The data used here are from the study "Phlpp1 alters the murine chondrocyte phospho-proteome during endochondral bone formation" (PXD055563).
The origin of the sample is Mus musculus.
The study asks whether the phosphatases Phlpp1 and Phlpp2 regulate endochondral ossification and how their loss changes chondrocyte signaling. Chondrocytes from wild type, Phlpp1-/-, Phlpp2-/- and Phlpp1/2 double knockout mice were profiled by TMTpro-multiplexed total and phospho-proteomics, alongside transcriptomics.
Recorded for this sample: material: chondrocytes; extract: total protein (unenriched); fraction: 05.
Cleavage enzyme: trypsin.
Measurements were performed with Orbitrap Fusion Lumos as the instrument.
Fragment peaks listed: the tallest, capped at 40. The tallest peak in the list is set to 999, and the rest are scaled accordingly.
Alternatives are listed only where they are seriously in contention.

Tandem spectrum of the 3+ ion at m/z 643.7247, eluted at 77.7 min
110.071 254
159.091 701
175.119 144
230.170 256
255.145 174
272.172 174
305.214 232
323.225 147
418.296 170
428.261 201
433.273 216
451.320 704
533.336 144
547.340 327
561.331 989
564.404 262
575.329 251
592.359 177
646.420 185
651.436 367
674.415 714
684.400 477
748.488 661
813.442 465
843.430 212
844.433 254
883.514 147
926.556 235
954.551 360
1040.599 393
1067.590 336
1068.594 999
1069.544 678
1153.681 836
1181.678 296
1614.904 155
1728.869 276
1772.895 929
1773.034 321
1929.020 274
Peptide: (tmtpro)-RMPPPANLPSLK(tmtpro)
Estimated probability: 0.99
Chemical formula: C75[13C]14H151N19[15N]4O21S
Intensity explained: 39%
Bond coverage: 8 of 11
Precursor neutral mass: 1928.152 Da
Matched peaks: 305.21: intact tag | 451.32: y(1) | 564.40: y(2) | 575.33: b(2)-NH3 | 592.36: b(2) | 651.44: y(3) | 748.49: y(4) | 883.51: b(5) | 926.56: a(6) | 954.55: b(6) | 1040.60: a(7) | 1068.59: b(7) | 1153.68: a(8) | 1181.68: b(8)